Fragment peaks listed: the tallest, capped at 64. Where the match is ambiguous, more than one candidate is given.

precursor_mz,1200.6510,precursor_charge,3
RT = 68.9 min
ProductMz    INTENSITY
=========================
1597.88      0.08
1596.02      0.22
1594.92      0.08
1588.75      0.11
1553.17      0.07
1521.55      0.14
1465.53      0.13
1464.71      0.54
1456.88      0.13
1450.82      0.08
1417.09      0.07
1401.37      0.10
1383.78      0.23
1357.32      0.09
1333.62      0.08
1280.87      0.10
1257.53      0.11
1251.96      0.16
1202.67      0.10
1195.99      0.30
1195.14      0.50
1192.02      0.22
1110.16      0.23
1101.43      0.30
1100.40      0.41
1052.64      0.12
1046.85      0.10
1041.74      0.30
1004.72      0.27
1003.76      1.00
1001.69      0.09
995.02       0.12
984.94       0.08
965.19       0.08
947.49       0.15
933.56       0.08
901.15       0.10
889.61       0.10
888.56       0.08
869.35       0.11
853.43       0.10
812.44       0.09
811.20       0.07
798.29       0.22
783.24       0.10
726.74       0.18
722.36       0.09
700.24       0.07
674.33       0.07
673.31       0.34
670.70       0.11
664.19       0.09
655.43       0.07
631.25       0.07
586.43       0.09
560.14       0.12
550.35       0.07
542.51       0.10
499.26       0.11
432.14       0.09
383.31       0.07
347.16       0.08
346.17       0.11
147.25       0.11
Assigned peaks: 147.25 -> y1, 499.26 -> y5, 586.43 -> y6, 700.24 -> y7, 888.56 -> y9, 1001.69 -> y10, 1100.40 -> y11, 1383.78 -> y14, 1594.92 -> y16, 432.14 -> b4, 560.14 -> b5, 673.31 -> b6, 1280.87 -> b11, 947.49 -> b17++, 1003.76 -> b18++, 1450.82 -> b27++, 655.43 -> b6-H2O, 1192.02 -> b22-H2O++, 1464.71 -> b13 or y28++, 674.33 -> b6 isotope, 1101.43 -> y11 isotope
Peptide call: SSEQKLPLQRLPSQGNELPNPSVVLSTNSPAALK [90%]
Modified residues: none
Calculated monoisotopic mass: 3598.9319 Da
Mass error: -0.2 ppm
Explained intensity: 44%
Bonds covered: 14 of 33
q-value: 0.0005
Protein's organism: Mus musculus

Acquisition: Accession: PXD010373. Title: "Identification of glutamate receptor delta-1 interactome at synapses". The origin of the sample is Mus musculus. Sample conditions: strain: Swiss; material: brain synaptic membrane fraction; time: postnatal day 15; extract: immunoprecipitation, on-bead tryptic digest. The protease here was trypsin. Spectra from Orbitrap Fusion Lumos, fragmentation method HCD. Fragments were measured at unit resolution, so match them within 0.5 m/z.